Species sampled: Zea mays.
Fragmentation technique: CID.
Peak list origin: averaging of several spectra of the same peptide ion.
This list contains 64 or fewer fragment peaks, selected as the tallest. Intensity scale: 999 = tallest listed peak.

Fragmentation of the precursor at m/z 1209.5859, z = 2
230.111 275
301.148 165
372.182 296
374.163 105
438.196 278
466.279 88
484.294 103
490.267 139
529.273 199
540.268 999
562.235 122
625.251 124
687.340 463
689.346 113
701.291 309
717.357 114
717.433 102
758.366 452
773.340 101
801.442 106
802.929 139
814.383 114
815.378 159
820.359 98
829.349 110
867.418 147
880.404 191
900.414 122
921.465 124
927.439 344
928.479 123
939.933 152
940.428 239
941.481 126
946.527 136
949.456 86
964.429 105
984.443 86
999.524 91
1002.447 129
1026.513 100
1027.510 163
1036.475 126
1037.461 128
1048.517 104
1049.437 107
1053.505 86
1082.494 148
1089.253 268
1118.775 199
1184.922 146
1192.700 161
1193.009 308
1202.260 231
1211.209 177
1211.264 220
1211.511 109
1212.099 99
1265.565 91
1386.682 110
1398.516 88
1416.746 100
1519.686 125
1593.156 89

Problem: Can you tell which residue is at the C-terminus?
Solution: N (asparagine).

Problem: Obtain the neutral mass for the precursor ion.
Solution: 2417.157 Da, calculated as (m/z − 1.00728) × 2.

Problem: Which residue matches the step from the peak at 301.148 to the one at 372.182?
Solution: The step is 71.034; alanine (A) has residue mass 71.037 and matches it.

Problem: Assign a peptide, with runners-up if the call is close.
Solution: PVC(cam)ESQIIVQYVDEAFPAAAPN 99%

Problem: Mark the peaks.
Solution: 230.111: y2; 301.148: y3; 372.182: y4; 540.268: y6; 687.340: y7; 758.366: y8; 1002.447: y10; 701.291: b6; 814.383: b7; 927.439: b8; 1026.513: b9; 1416.746: b12; 984.443: y10-H2O; 490.267: int(VQYV)

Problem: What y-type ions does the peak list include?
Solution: y2, y3, y4, y6, y7, y8 and y10.

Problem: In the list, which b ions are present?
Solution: b6, b7, b8, b9 and b12.

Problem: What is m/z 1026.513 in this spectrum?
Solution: That's b9 at m/z 1026.513, in other words the first 9 residues (PVCESQIIV), charge 1+.

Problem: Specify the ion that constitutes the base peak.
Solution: m/z 540.268 is identified as y6, representing the last 6 residues (PAAAPN), charge 1+.